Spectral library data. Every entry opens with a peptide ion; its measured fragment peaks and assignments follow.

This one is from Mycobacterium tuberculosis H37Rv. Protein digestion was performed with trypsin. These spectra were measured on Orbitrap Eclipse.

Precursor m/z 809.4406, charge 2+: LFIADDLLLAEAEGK
120.08 <619> immonium F
133.06 <125>
136.08 <255>
147.11 <80> y1
152.03 <78>
155.08 <82>
169.06 <389>
169.10 <182>
175.12 <367>
181.65 <196>
185.16 <81>
186.09 <672>
186.12 <506> y2-18
197.13 <95>
201.11 <120>
214.12 <173>
225.12 <81>
226.12 <180>
229.10 <191>
233.13 <102>
233.16 <746> a2
238.12 <105>
244.09 <82>
249.16 <86>
258.11 <79>
261.13 <105>
261.16 <564> b2
283.10 <280>
300.13 <750>
312.14 <218>
312.18 <215>
326.17 <174>
330.15 <441>
336.17 <82>
337.15 <178>
349.15 <85>
353.18 <95>
354.18 <178>
360.15 <80>
371.20 <371>
374.24 <138> b3
399.20 <514>
404.22 <167> y4
415.24 <106>
418.17 <85>
425.22 <210>
443.23 <432>
475.19 <97>
493.21 <96>
500.22 <121>
517.24 <346>
533.25 <118> y5
534.26 <164>
556.32 <195>
562.26 <163>
579.31 <121>
604.29 <261> y6
606.31 <122>
675.34 <129> b6
694.36 <135>
696.38 <118>
717.38 <304> y7
719.38 <102>
825.40 <128>
830.47 <199> y8
843.45 <130>
853.47 <456>
860.46 <252>
900.52 <122>
901.51 <176> b8
908.47 <117>
908.97 <264>
917.47 <605>
923.98 <144>
932.98 <355>
937.42 <119>
938.44 <131>
939.48 <115>
940.50 <355>
989.54 <178>
1004.50 <621>
1014.52 <213>
1058.56 <113> y10
1087.57 <284>
1136.54 <117>
1151.57 <468>
1157.61 <269>
1158.62 <304>
1163.58 <202>
1173.60 <263> y11
1188.63 <125>
1244.64 <513> y12
1245.64 <999>
1252.61 <276>
1253.65 <134>
1292.67 <142>
1309.64 <841>
1357.73 <142> y13
1358.72 <493>
1422.73 <198>
P(correct): 99%

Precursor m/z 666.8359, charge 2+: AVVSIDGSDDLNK
120.08 <68>
129.10 <106> y1-18
136.08 <63>
141.10 <49>
143.12 <650> a2
147.11 <66> y1
149.04 <84>
157.13 <103>
159.11 <53>
169.10 <64>
170.09 <75>
171.11 <500> b2
171.15 <61>
173.13 <167>
175.12 <276>
181.65 <68>
181.67 <47>
183.11 <70>
186.12 <233>
187.11 <188>
192.01 <110>
201.12 <117>
214.12 <45>
218.09 <53>
221.08 <99>
225.04 <76>
225.16 <55>
226.12 <126>
229.12 <53>
242.15 <60>
244.09 <44>
244.13 <55> y2-17
254.15 <122>
258.14 <52>
261.13 <60>
261.16 <164> y2
269.12 <46>
270.18 <162> b3
281.05 <46>
282.18 <60>
285.01 <71>
293.22 <155>
304.16 <824>
307.24 <46>
315.13 <50>
316.15 <72> SID internal
338.18 <173>
339.20 <279> b4-18
341.02 <389>
345.18 <53>
353.22 <117>
355.07 <164>
357.21 <131> b4
359.03 <518>
371.23 <46>
374.21 <84>
375.11 <58> DGSD internal
402.16 <71>
429.09 <159>
442.19 <50>
480.34 <60>
489.27 <118> y4
490.14 <93>
495.27 <57>
504.25 <67>
582.26 <63>
585.22 <57>
603.23 <58>
604.30 <65> y5
623.28 <124>
650.28 <99>
681.32 <49>
690.31 <133>
691.32 <218>
722.35 <85>
748.35 <514> y7
803.40 <51>
804.40 <105>
821.43 <77>
845.37 <85> y8-18
846.34 <46> y8-17
863.37 <999> y8
874.44 <88>
875.43 <126>
890.42 <82>
892.46 <48>
959.39 <119>
961.46 <149>
976.46 <316> y9
989.51 <440>
990.46 <168>
1045.48 <85> y10-18
1046.47 <57> y10-17
1063.49 <917> y10
1063.75 <48>
1087.43 <125>
1118.52 <164>
1131.56 <51>
1162.56 <338> y11
1228.48 <47>
P(correct): 99%

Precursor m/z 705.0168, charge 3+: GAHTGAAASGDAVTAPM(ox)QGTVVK
125.10 <36>
129.10 <34> y1-18
130.09 <50> y1-17
134.06 <41>
143.12 <43>
145.10 <45>
147.11 <122> y1
149.45 <34>
154.19 <39>
175.12 <50>
178.05 <49>
179.91 <40>
181.65 <100>
181.67 <86>
183.11 <98> VT-18 internal
201.12 <66> VT internal
210.03 <69>
212.76 <48>
226.57 <42>
244.09 <51> GDA internal
245.10 <62> PM(ox) internal
246.18 <72> y2
254.15 <55>
260.09 <181> SGD internal
266.13 <75> b3
296.07 <58>
306.40 <52>
331.12 <123> ASGD internal
373.16 <89> PM(ox)Q internal
430.19 <61>
438.24 <724> y8^2+
439.69 <137> b11-18^2+
448.70 <311> b11^2+
450.87 <62>
473.76 <148> y9^2+
475.21 <76> b12-18^2+
475.72 <110>
484.22 <170> b12^2+
491.18 <85>
492.18 <547>
494.10 <96>
495.23 <184> b6
503.32 <94> y5
513.22 <89>
525.74 <65>
531.23 <85> PM(ox)QGT internal
548.26 <78> b7-18
566.27 <294> b7
575.27 <115> b14-18^2+
584.28 <118> b14^2+
602.29 <86>
612.28 <88>
614.37 <63>
619.30 <58> b8-18
631.38 <132> y6
637.31 <353> b8
638.30 <82>
641.33 <75>
724.33 <99> b9
729.36 <87>
778.42 <73> y7
811.47 <524> y8-64
875.47 <999> y8
882.50 <156> y9-64
896.39 <472> b11
932.94 <62>
939.43 <80> a12
946.50 <291> y9
949.41 <103> b12-18
967.42 <817> b12
983.55 <283> y10-64
984.54 <98>
1047.55 <489> y10
1066.49 <176> b13
1149.53 <82> b14-18
1238.57 <75> b15
1508.71 <57>
1840.84 <58>
P(correct): 99%

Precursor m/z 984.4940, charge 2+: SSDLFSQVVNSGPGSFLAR
120.08 <68> immonium F
143.12 <64>
175.12 <204> y1
181.65 <104>
181.67 <50>
201.12 <65>
216.10 <77>
226.12 <88>
233.16 <53>
235.11 <67>
244.09 <40>
246.13 <42>
246.16 <142> y2
247.11 <63>
261.16 <52>
264.13 <94>
272.09 <191> b3-18
274.12 <58>
275.10 <55>
290.10 <470> b3
292.13 <79>
315.17 <106> SQV internal
331.14 <45>
349.15 <127>
354.18 <87>
359.24 <93> y3
363.17 <51> FSQ internal
375.19 <160> a4
385.18 <71> b4-18
392.15 <55>
403.18 <196> b4
416.23 <57>
417.22 <205>
434.24 <55>
444.22 <71>
445.21 <134>
446.33 <51>
462.23 <71>
463.22 <86>
467.26 <44>
506.31 <81> y4
522.26 <71> a5
532.24 <86> b5-18
545.30 <81>
550.25 <156> b5
556.30 <199>
573.27 <162>
591.28 <50>
601.26 <83>
619.27 <45> b6-18
637.29 <54>
669.38 <64>
689.85 <59>
690.35 <70>
747.42 <210> y7
765.38 <233>
804.44 <354> y8
847.39 <63>
864.41 <113> b8
869.50 <67>
891.47 <284> y9
892.47 <288> y9 isotope
912.46 <250>
920.55 <49>
937.56 <60>
938.56 <76>
940.54 <115>
975.99 <122>
976.49 <173>
988.49 <106> y10-17
1005.51 <516> y10
1006.51 <700>
1025.53 <119>
1053.63 <53>
1087.56 <72> y11-17
1088.56 <84> y11-17 isotope
1104.58 <603> y11
1105.58 <999>
1110.64 <134>
1116.54 <51>
1153.60 <125>
1186.60 <62>
1187.63 <82>
1203.64 <263> y12
1204.65 <514>
1239.68 <149>
1281.67 <45>
1315.69 <50>
1331.70 <84> y13
1332.71 <217>
1378.71 <609>
1395.76 <92>
1396.78 <56>
1401.72 <51>
1402.71 <57>
1418.73 <135> y14
1419.74 <458>
1507.76 <75>
1508.76 <89>
1566.81 <55>
P(correct): 99%

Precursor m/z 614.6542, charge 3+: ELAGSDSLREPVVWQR
120.08 <19>
129.07 <25> AG internal
129.10 <11>
133.07 <18>
136.08 <11>
141.07 <11>
157.13 <22> LA-28 internal
159.09 <13> immonium W
169.13 <11> PV-28 internal
170.12 <11>
173.09 <14>
173.13 <11>
175.12 <59> y1
181.66 <21>
185.13 <17> LA internal
197.13 <160> PV internal
201.09 <17>
215.12 <15>
215.14 <365> a2
216.10 <10> AGS internal
225.12 <56> b2-18
243.13 <69> b2
244.16 <13>
254.16 <10>
268.17 <50>
286.15 <30> y2-17
296.16 <77> b3-18
303.18 <14> y2
314.17 <28> b3
353.18 <24> b4-18
367.20 <13>
385.21 <19>
392.73 <12> y6^2+
422.20 <11>
440.21 <12> b5-18
448.22 <12>
457.23 <12>
461.72 <12>
472.23 <14>
486.27 <13> SLRE internal
489.26 <95> y3
492.77 <16>
504.27 <11>
504.60 <12>
527.95 <11>
528.28 <17>
528.61 <11>
535.30 <26> y8^2+
535.80 <29> y8^2+ isotope
564.26 <11>
588.33 <131> y4
591.84 <36> y9^2+
597.34 <29>
606.27 <10>
626.35 <16> y10-18^2+
635.36 <225> y10^2+
660.33 <40>
683.86 <15> y11-18^2+
687.39 <34> y5
692.87 <244> y11^2+
727.38 <29> y12-18^2+
731.37 <83>
736.39 <248> y12^2+
745.35 <14>
755.89 <76> y13-18^2+
756.39 <83> y13-18^2+ isotope
757.38 <11>
764.78 <14>
764.90 <765> y13^2+
770.41 <10>
782.90 <14>
784.45 <100> y6
791.41 <60> y14-18^2+
797.41 <11>
800.42 <999> y14^2+
816.39 <23>
844.46 <47>
856.96 <30> y15^2+
861.39 <14>
878.43 <12>
913.49 <42> y7
915.49 <53>
920.43 <13>
921.42 <21>
923.44 <20>
1012.51 <27>
1028.57 <15>
1040.51 <63> b10-18
1082.51 <13>
1111.58 <20>
1236.60 <13>
P(correct): 99%